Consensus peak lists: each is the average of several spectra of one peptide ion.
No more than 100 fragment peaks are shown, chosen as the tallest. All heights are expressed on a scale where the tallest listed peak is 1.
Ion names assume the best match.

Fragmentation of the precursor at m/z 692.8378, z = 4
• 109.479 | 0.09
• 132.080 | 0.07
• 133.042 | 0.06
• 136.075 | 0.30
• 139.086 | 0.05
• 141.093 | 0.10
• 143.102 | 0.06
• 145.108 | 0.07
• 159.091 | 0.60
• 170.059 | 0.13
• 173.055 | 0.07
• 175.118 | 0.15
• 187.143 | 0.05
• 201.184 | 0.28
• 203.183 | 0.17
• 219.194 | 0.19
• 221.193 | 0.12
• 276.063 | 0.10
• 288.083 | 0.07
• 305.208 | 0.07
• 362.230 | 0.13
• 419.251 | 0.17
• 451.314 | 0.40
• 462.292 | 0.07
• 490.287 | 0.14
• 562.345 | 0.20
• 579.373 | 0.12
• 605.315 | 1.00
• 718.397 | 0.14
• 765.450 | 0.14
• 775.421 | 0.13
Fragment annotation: imm C(cam) at 133.04, imm Y at 136.08, imm W at 159.09, internal GN[+0.9840] at 173.06, internal C[+57.0215]D at 276.06, internal N[+0.9840]GD at 288.08, whole tag at 305.21, b1 at 362.23, b2 at 419.25, y1 at 451.31, a3 at 462.29, b3 at 490.29, y2-NH3 at 562.35, y2 at 579.37, b4 at 605.32, b5 at 718.40, y3 at 765.45, b6 at 775.42
Match: [+304.2054]-GGADLGN[+0.9840]GDTTC[+57.0215]DSYTLWQK[+304.2054]
ID confidence: 90%
Runners-up: n/a
PTMs: an iTRAQ 8-plex tag on the N-terminus, deamidation on N7, carbamidomethylation on C12 and an iTRAQ 8-plex tag on K20; Molecular formula: C104[13C]14H182N30[15N]2O42S; Calculated monoisotopic mass: 2767.3220 Da; Protein match: Myrosinase 1 (TGG1, P37702); Position in protein: 80-99; Taxon: Arabidopsis thaliana

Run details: Species of origin: Arabidopsis thaliana. Fragment ions were generated by HCD.